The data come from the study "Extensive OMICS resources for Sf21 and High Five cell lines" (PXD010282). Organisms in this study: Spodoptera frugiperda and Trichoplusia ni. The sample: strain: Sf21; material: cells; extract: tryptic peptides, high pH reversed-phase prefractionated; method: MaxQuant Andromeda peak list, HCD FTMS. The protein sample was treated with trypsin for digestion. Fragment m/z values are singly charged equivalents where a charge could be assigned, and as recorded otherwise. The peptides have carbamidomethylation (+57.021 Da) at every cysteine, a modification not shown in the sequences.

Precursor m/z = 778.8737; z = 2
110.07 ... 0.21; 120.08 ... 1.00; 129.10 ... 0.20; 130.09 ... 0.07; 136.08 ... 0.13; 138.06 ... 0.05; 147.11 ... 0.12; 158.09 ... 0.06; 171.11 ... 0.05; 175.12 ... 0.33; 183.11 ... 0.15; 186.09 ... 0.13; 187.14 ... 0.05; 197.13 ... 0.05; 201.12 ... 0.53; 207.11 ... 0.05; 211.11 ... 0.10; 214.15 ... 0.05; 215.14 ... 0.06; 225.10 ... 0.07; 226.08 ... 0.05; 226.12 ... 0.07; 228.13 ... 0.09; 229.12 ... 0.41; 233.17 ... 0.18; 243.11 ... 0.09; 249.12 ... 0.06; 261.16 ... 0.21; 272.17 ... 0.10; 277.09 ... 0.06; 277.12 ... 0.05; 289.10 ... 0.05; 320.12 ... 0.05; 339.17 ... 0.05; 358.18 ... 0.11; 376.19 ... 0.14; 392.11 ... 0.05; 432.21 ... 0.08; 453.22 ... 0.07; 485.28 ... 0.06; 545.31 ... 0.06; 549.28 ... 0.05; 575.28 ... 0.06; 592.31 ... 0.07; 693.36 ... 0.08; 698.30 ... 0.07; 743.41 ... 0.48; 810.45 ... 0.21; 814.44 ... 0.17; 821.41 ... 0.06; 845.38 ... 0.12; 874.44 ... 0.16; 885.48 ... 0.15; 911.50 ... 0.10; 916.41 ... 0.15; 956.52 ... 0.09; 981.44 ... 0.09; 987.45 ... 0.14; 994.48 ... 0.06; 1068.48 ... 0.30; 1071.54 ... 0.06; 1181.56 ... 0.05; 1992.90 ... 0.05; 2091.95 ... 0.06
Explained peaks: 120.08 is Imm-F, 129.10 is y1-H2O, 130.09 is y1-NH3, 147.11 is y1, 201.12 is a2, 211.11 is b2-H2O, 228.13 is internal-LN, 229.12 is b2, 261.16 is y2, 289.10 is internal-CQ, 320.12 is internal-TW(diox), 358.18 is b3-H2O, 376.19 is b3, 575.28 is y4-NH3, 592.31 is y4, 693.36 is y5, 821.41 is y6, 981.44 is y7, 1068.48 is y8, 1181.56 is y9
Suggested sequence: EVFLSCQTW(diox)LNK
Assignment confidence: very likely, 90%
Modifications: dioxidation on W9
Neutral mass: 1555.733 Da